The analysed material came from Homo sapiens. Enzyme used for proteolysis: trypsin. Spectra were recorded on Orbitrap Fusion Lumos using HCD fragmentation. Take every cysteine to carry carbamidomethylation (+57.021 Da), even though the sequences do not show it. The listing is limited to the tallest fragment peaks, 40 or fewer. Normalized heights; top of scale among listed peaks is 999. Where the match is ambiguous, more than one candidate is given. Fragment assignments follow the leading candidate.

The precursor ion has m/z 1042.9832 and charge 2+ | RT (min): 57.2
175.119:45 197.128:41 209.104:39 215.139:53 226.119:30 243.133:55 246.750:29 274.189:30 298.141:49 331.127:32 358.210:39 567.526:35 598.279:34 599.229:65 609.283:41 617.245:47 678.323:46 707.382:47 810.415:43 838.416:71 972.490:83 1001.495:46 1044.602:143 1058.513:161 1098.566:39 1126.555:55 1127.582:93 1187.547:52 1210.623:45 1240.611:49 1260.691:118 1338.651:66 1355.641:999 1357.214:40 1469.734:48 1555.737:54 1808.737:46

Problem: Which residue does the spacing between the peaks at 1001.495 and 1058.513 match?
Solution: The match is glycine (G): gap 57.018, residue mass 57.021.

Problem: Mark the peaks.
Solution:
175.119 y1
215.139 a2
243.133 b2
298.141 int PAE
599.229 b6-H2O
617.245 b6
678.323 y13++
707.382 y7
838.416 y8
1001.495 y9
1058.513 y10
1187.547 y11
1355.641 y13
1555.737 y15

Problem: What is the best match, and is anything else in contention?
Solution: ELGDDSLPAEGYMGFSLGAR (very high)

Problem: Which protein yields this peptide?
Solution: Ankyrin-3 (ANK3, Q12955), residues 891 to 910.

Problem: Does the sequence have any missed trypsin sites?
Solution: Count: 0.